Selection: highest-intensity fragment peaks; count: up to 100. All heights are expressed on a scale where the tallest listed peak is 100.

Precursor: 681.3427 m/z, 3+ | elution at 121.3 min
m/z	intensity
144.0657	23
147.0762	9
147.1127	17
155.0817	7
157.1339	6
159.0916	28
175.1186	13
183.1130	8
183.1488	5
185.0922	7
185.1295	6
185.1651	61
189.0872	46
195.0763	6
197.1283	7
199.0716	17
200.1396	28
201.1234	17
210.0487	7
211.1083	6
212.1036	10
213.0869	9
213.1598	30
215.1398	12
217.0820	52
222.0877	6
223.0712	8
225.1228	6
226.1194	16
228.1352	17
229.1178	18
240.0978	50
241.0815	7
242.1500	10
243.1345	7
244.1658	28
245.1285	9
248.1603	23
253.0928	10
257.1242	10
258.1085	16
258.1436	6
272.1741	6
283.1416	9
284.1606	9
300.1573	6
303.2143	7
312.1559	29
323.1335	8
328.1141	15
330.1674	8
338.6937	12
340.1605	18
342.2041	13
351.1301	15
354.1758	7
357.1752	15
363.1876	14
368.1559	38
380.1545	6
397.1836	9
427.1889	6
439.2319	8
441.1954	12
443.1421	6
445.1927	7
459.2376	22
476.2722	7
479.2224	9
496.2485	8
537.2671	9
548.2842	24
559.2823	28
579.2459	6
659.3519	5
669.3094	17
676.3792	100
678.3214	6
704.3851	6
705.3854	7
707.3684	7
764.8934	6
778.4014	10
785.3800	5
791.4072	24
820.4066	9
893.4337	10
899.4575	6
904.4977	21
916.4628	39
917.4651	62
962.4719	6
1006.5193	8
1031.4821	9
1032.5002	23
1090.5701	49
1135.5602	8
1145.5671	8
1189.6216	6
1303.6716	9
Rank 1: EQQAGPQNVWIDPFERK (confidence 0.99)
Formula: C91H136N26O28 | Share of listed intensity explained: 31% | Source protein: Small integral membrane protein 26 (CELE_T09A5.15, Q7YTK7) | Location: 76-92
Matched peaks: y1 (147.1127), y2 (303.2143), y5 (676.3792), y5^2 (338.6937), y6 (791.4072), y7 (904.4977), y8 (1090.5701), y10 (1303.6716), y12^2 (764.8934), b2 (258.1085), y5-NH3 (659.3519), y11-H2O^2 (707.3684), y14-NH3^2 (820.4066), b2-H2O (240.0978), b2-NH3 (241.0815), b3-H2O (368.1559), AGP internal (226.1194), QAG internal (257.1242), GPQ internal (283.1416), PQN internal (340.1605), QAGP internal (354.1758), GPQN internal (397.1836), PQNV internal (439.2319), imm. W (159.0916)
Probable co-eluting peptide: DTLDPDDLLDTK [z=2] - b2 (217.0820), y2 (248.1603), b3 (330.1674), y3 (363.1876), b4 (445.1927), y4 (476.2722), y6 (704.3851), y8 (916.4628)

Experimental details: Species in the dataset: Caenorhabditis elegans and Homo sapiens. The digestion used trypsin. Instrument: Q Exactive HF, HCD.